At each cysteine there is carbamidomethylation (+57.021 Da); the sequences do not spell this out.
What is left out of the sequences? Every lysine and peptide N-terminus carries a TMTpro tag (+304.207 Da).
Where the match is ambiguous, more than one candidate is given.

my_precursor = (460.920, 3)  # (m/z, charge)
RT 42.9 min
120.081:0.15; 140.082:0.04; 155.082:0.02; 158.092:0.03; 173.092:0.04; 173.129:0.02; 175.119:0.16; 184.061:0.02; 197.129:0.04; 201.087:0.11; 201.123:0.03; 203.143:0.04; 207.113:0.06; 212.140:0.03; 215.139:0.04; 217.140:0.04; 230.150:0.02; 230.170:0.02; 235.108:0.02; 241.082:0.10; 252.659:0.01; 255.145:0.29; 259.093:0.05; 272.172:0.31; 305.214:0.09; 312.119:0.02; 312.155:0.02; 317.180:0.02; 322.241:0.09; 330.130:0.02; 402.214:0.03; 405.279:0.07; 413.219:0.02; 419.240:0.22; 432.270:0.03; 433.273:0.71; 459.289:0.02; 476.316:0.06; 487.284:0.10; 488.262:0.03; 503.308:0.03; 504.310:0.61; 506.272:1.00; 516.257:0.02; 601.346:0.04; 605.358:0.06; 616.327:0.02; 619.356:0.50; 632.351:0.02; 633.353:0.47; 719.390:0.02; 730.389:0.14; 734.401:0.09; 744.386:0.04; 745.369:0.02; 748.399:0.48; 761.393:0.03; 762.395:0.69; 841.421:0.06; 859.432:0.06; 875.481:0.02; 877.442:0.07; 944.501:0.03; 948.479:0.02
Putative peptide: QAEELSFPR
Conf.: 0.99
PTMs: only the fixed ones | Calculated mass: 1379.7370 Da | Cleavages seen: 8 of 8 | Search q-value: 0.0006
Assigned peaks: 120.08 = F immonium, 158.09 = y1-NH3, 173.09 = int(AE-CO), 173.13 = int(LS-CO), 175.12 = y1, 201.09 = int(AE), 201.12 = int(LS), 207.11 = int(SF-CO), 235.11 = int(SF), 241.08 = int(EE-H2O), 255.15 = y2-NH3, 259.09 = int(EE), 272.17 = y2, 305.21 = cleaved tag, 312.12 = int(AEE-H2O), 330.13 = int(AEE), 402.21 = y3-NH3, 405.28 = a1, 419.24 = y3, 433.27 = b1, 476.32 = a2, 487.28 = b2-NH3, 488.26 = y4-H2O, 504.31 = b2, 506.27 = y4, 601.35 = y5-H2O, 605.36 = a3, 616.33 = b3-NH3, 619.36 = y5, 633.35 = b3, 730.39 = y6-H2O, 734.40 = a4, 744.39 = b4-H2O, 745.37 = b4-NH3, 748.40 = y6, 762.40 = b4, 859.43 = y7-H2O, 875.48 = b5, 877.44 = y7, 944.50 = b6-H2O, 948.48 = y8

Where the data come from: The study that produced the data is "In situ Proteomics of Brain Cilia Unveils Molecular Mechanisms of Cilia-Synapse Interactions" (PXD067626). The sample was prepared from Mus musculus. Conditions of this sample: extract: streptavidin-enriched biotinylated proteins; fraction: fraction 4. Cleaved with trypsin. Spectra were acquired by HCD fragmentation.